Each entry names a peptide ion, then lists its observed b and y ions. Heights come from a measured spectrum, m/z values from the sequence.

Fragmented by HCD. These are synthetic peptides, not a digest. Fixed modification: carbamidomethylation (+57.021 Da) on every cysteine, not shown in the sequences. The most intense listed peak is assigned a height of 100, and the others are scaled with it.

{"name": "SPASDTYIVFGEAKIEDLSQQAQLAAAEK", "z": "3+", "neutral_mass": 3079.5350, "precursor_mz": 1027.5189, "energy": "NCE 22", "mz": [147.11,185.09,256.13,276.16,343.16,347.19,418.23,458.19,489.27,529.29,559.24,602.35,722.30,730.41,790.40,801.45,807.92,835.38,854.93,871.97,907.49,912.44,929.51,934.45,968.98,972.01,1000.52,1012.50,1057.56,1074.05,1076.53,1081.52,1123.59,1140.56,1144.60,1176.07,1180.13,1240.10,1257.68,1261.66,1267.58,1312.18,1332.16,1338.62,1367.68,1369.70,1403.20,1413.21,1448.73], "intensity": [30.2,21.0,30.5,27.8,31.1,66.5,76.9,26.6,41.9,11.8,24.6,27.8,43.5,36.5,39.7,69.5,13.4,73.1,37.2,21.4,33.7,46.0,59.1,73.5,49.3,16.8,100.0,52.1,32.7,74.6,42.6,34.9,95.0,38.4,59.9,28.5,98.9,24.0,17.5,49.4,18.9,34.0,36.8,18.1,18.7,25.8,18.7,54.4,25.6], "assignment": ["y1","b2","b3","y2","b4","y3","y4","b5","y5","y10^2","b6","y6","b7","y7","b15^2","y8","y15^2","b8","b16^2","y16^2","y17^2","b17^2","y9","b9","b18^2","y18^2","y19^2","b19^2","y10","y20^2","b20^2","b10","y21^2","b21^2","y11","b22^2","y22^2","b23^2","y12","y23^2","b12","y24^2","b25^2","b13","b26^2","y25^2","b27^2","y26^2","y27^2"]}

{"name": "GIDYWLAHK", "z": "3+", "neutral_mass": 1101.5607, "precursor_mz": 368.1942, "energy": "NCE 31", "mz": [147.11,171.11,284.17,286.14,327.69,355.21,409.22,466.73,468.29,654.37,817.44], "intensity": [19.8,23.7,89.5,6.6,5.8,80.9,6.7,7.6,81.4,100.0,2.8], "assignment": ["y1","b2","y2","b3","y5^2","y3","y6^2","y7^2","y4","y5","y6"]}

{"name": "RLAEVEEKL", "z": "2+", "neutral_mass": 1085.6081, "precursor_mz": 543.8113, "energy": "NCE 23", "mz": [132.10,260.20,389.24,470.27,478.26,569.34,617.35,698.38,827.43,955.52], "intensity": [8.4,25.0,22.4,7.5,14.4,17.1,6.0,65.7,100.0,13.4], "assignment": ["y1","y2","y3","b4","b8^2","b5","y5","b6","b7","b8"]}

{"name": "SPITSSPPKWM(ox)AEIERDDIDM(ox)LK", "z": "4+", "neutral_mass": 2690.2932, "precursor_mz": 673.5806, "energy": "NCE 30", "mz": [147.11,185.09,260.20,298.18,399.22,407.23,486.26,511.25,573.29,599.61,632.32,635.34,642.31,674.66,707.01,736.02,765.03,798.72,805.87,836.41,898.91,1011.49,1060.01], "intensity": [17.0,46.8,4.3,24.1,16.1,7.8,5.9,2.7,3.7,6.6,8.1,5.0,4.2,15.2,69.6,22.5,27.6,100.0,8.8,38.2,5.0,8.6,5.6], "assignment": ["y1","b2","y2","b3","b4","y3","b5","y8^2","b6","y14^3","y10^2","y5","y15^3","y16^3","y17^3","y18^3","y19^3","y20^3","y13^2","y21^3","y14^2","y16^2","y17^2"]}

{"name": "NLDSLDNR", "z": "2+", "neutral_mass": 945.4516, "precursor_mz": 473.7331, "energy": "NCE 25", "mz": [175.12,228.13,289.16,302.66,343.16,360.17,404.19,416.71,430.19,517.27,543.28,604.30,658.30,719.33,832.42], "intensity": [1.8,31.4,14.8,0.3,5.4,0.2,12.2,2.9,1.9,8.4,0.3,31.1,0.4,100.0,2.9], "assignment": ["y1","b2","y2","y5^2","b3","y6^2","y3","y7^2","b4","y4","b5","y5","b6","y6","y7"]}

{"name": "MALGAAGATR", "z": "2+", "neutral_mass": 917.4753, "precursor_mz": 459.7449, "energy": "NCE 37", "mz": [175.12,203.08,238.13,276.17,316.17,347.20,373.19,404.23,475.26,546.30,603.32,716.40,787.44], "intensity": [19.0,41.4,0.5,2.6,4.4,1.2,1.8,19.6,30.0,20.0,100.0,43.8,21.7], "assignment": ["y1","b2","y5^2","y2","b3","y3","b4","y4","y5","y6","y7","y8","y9"]}

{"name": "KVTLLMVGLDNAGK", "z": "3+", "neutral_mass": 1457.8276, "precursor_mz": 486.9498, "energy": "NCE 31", "mz": [147.11,204.13,228.17,275.17,309.17,329.22,337.68,387.21,389.21,442.30,504.24,555.39,674.35,686.43,773.42,842.52,904.46], "intensity": [9.9,13.2,1.4,8.5,1.0,1.8,0.9,4.3,11.8,12.1,35.9,46.2,100.0,53.2,27.8,3.1,3.3], "assignment": ["y1","y2","b2","y3","y6^2","b3","y7^2","y8^2","y4","b4","y5","b5","y7","b6","y8","b8","y9"]}

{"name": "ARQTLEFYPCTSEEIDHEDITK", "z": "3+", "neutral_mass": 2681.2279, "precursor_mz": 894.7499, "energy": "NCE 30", "mz": [147.11,228.15,248.16,350.19,361.24,371.69,423.73,457.25,476.27,485.75,505.26,550.27,553.79,570.34,605.31,658.30,699.38,708.83,742.37,788.84,837.37,846.45,857.40,918.90,970.48,1009.51,1099.53,1161.50,1228.57,1266.59,1268.57,1315.60,1416.65,1576.68,1673.73], "intensity": [13.5,3.1,14.9,4.7,7.9,2.8,5.8,2.7,6.9,2.9,6.1,3.5,3.2,7.2,7.1,3.7,42.5,7.7,20.1,5.8,45.2,69.8,21.0,4.8,13.7,100.0,12.7,12.6,7.6,5.6,4.1,17.7,10.7,4.3,16.7], "assignment": ["y1","b2","y2","b6^2","y3","y6^2","b7^2","b4","y4","y8^2","b8^2","y9^2","b9^2","b5","y5","y11^2","b6","y12^2","y6","y13^2","y14^2","b7","y7","y15^2","y8","b8","y9","b19^2","y10","b10","b21^2","y11","y12","y13","y14"]}

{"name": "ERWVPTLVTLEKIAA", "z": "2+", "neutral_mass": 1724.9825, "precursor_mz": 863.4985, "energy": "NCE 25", "mz": [161.09,274.18,402.27,541.80,571.30,726.91,783.46,798.98,818.97,882.48,981.55,1082.60,1195.68,1324.73,1452.82], "intensity": [3.9,3.0,3.2,5.7,13.3,8.0,100.0,5.1,48.4,8.3,16.6,5.3,8.6,26.1,4.2], "assignment": ["y2","y3","y4","b9^2","b4","b12^2","b13^2","y14^2","b14^2","b7","b8","b9","b10","b11","b12"]}